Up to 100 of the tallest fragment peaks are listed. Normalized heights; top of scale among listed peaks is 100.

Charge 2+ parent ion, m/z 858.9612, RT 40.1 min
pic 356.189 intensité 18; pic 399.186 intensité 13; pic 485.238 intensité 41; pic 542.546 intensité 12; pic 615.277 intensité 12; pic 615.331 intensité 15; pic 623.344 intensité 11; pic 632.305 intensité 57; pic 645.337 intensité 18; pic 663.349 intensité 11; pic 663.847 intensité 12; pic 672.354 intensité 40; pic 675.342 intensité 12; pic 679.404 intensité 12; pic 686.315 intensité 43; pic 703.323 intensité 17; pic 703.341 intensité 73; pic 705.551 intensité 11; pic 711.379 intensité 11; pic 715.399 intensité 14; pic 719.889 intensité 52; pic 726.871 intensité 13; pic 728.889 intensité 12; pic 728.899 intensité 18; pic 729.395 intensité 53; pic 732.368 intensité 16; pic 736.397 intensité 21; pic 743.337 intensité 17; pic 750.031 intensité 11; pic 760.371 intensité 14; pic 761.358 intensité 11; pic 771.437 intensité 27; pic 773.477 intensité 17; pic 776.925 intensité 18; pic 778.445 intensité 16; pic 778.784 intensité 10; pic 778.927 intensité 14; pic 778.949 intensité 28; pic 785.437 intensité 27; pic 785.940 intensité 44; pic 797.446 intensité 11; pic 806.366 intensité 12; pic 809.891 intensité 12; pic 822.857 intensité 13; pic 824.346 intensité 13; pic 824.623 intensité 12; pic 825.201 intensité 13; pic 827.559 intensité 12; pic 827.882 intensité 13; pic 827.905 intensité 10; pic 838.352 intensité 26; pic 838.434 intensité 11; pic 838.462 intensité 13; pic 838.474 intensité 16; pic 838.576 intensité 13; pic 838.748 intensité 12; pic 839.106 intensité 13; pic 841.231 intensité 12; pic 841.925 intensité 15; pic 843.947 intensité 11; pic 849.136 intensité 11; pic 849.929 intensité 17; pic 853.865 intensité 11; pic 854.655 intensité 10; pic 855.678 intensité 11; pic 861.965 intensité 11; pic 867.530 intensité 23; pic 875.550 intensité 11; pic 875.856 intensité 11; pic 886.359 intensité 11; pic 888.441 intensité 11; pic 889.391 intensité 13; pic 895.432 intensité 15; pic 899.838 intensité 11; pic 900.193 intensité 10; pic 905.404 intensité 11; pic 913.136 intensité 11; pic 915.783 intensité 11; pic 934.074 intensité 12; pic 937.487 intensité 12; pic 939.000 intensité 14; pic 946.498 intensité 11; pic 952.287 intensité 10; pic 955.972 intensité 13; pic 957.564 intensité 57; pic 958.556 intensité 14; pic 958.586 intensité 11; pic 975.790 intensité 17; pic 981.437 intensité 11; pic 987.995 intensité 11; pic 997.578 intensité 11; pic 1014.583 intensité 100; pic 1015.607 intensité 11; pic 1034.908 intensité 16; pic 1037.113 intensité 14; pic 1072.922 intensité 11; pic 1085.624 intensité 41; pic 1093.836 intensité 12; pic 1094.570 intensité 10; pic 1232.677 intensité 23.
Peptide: NLQEFAGPSGKLTLLE, almost certain, 99%
Elemental formula: C77H125N19O25
Monoisotopic mass: 1715.9094 Da
Precursor error: -0.9 ppm
Share of listed intensity explained: 43%
Precursor neutral mass: 1715.908 Da
Order not shown by the fragments: N1-Q3, P8-S9, G10-T13
Explained peaks:
1014.583	y10
703.341	b6
957.564	y9
632.305	b5
719.889	b14-H2O(2+)
785.940	b15(2+) isotope
686.315	b6-NH3
1085.624	y11
485.238	b4
672.354	b13(2+)
785.437	b15(2+)
1232.677	y12
736.397	y14-H2O(2+)
356.189	b3
776.925	b15-NH3(2+)
773.477	y7
743.337	b7-NH3
732.368	a7
760.371	b7
675.342	a6
615.277	b5-NH3
663.847	b13-NH3(2+)
728.889	b14(2+)
663.349	b13-H2O(2+)

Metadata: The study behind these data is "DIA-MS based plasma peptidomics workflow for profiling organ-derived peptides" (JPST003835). Organism: Mus musculus. Recorded for this sample: material: liver; extract: endogenous peptide extract. The experiment did not involve protease digestion of the sample. The instrument used was timsTOF HT.